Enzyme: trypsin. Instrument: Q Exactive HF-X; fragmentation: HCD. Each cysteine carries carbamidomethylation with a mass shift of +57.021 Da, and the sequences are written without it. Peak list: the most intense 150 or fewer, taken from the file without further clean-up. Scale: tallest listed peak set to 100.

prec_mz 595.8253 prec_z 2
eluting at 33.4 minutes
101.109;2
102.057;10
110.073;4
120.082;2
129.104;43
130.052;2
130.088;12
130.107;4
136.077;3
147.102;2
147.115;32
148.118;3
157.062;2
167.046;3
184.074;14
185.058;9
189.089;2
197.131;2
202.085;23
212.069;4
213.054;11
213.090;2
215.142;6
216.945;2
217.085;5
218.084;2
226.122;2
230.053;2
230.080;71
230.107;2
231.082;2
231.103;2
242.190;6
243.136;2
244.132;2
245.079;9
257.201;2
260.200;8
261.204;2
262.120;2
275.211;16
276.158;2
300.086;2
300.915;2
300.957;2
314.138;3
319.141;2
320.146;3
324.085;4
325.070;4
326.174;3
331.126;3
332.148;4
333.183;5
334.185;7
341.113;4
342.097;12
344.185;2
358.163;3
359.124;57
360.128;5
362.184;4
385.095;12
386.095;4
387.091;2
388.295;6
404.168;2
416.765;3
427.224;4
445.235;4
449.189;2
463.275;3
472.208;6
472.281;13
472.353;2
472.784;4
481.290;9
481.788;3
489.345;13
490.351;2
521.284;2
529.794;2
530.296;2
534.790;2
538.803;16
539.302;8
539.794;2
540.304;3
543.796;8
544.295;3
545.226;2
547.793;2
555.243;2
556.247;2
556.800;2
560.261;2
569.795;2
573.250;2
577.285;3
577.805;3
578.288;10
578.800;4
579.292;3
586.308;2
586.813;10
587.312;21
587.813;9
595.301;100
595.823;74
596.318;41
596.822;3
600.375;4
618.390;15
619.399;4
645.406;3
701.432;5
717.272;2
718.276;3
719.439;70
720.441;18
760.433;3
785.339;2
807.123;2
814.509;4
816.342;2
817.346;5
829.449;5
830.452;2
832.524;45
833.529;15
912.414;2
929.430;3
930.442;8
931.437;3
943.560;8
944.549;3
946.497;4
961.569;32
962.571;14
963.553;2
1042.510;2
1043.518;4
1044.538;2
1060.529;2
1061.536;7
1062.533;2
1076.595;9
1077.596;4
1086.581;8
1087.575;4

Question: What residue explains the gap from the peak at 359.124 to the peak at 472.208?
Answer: The two peaks differ by 113.084; this matches leucine or isoleucine (L/I), residue mass 113.084.

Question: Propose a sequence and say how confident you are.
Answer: NDELTETLKK
Reliability: 99%
Lower-ranked matches: none

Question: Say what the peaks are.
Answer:
- imm. K, 101.109
- imm. E, 102.057
- y1-H2O, 129.104
- y1-NH3, 130.088
- y1-H2O M+1, 130.107
- y1, 147.115
- y1 M+1, 148.118
- internal LT-H2O, 197.131
- a2, 202.085
- b2-H2O, 212.069
- b2-NH3, 213.054
- internal TE-H2O, 213.090
- internal LT, 215.142
- internal DE-CO, 217.085
- b2, 230.080
- b2 M+1, 231.082
- internal TE, 231.103
- internal LK, 242.190
- internal EL, 243.136
- internal DE, 245.079
- y2-H2O, 257.201
- y2, 275.211
- internal TET-H2O, 314.138
- internal ELT-H2O, 326.174
- a3, 331.126
- internal TET, 332.148
- b3-H2O, 341.113
- b3-NH3, 342.097
- internal ELT, 344.185
- internal DEL, 358.163
- b3, 359.124
- b3 M+1, 360.128
- y3, 388.295
- y7++, 416.765
- internal LTET, 445.235
- b4, 472.208
- y8-H2O++, 472.281
- y8-H2O++ M+1, 472.784
- y8++, 481.290
- y8++ M+1, 481.788
- y4, 489.345
- y4 M+1, 490.351
- y9-H2O++, 529.794
- y9-H2O++ M+1, 530.296
- y9++, 538.803
- y9++ M+1, 539.302
- b5-H2O, 555.243
- p-H2O++, 586.813
- p-NH3++, 587.312
- p-NH3++ M+1, 587.813
- p++, 595.823
- y5-H2O, 600.375
- y5, 618.390
- y5 M+1, 619.399
- y6-H2O, 701.432
- y6, 719.439
- y6 M+1, 720.441
- b7-H2O, 785.339
- y7-H2O, 814.509
- y7, 832.524
- y7 M+1, 833.529
- y8-H2O, 943.560
- y8-NH3, 944.549
- y8, 961.569
- y8 M+1, 962.571
- b9, 1044.538
- y9, 1076.595
- y9 M+1, 1077.596

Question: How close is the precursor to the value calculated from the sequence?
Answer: The calculated value is m/z 595.8168, and the resulting error is +14.3 ppm.

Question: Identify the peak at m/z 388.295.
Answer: The ion at m/z 388.295 is y3, corresponding to the last 3 residues (LKK), charge 1+.

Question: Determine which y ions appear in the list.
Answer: y1, y2, y3, y4, y5, y6, y7, y8 and y9.